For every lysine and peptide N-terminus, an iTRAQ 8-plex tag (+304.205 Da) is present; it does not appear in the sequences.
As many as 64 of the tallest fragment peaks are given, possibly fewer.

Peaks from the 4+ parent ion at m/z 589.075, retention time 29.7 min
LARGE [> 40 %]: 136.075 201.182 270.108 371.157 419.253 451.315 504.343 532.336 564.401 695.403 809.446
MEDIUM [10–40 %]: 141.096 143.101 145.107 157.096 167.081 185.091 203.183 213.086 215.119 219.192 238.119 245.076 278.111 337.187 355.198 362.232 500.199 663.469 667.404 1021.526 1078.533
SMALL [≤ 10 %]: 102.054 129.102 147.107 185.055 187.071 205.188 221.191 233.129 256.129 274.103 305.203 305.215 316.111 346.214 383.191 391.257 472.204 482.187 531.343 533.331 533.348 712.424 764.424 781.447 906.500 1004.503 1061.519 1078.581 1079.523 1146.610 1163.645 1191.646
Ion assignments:
- 102.054: immonium E
- 136.075: immonium Y
- 157.096: internal PS-CO
- 167.081: internal PS-H2O
- 185.091: internal PS
- 187.071: internal AD
- 213.086: internal PD
- 238.119: internal PSA-H2O
- 245.076: internal DE
- 256.129: internal PSA
- 270.108: internal PDG
- 274.103: internal SAD
- 278.111: internal YN
- 316.111: internal ADE
- 355.198: internal GLPS
- 362.232: b1
- 371.157: internal PSAD
- 383.191: internal PDGL
- 391.257: a2
- 419.253: b2
- 451.315: y1
- 500.199: internal PSADE
- 504.343: a3
- 532.336: b3
- 564.401: y2
- 663.469: y3
- 667.404: a4
- 695.403: b4
- 764.424: y12-NH3^2
- 781.447: a5
- 809.446: b5
- 906.500: b6
- 1004.503: b7-NH3
- 1021.526: b7
- 1061.519: b8-NH3
- 1078.533: b8
- 1191.646: b9
What it could be:
- GGIYNPDGLPSADEVLK, secure, 99%
Mods: only the fixed ones
Molecular formula: C91[13C]14H169N25[15N]2O33
Explained intensity: 78%
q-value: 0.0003

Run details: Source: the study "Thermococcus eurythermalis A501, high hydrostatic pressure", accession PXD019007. Sample source (organism): Thermococcus eurythermalis. Peptides were generated by digestion with trypsin. Source instrument: TripleTOF 5600.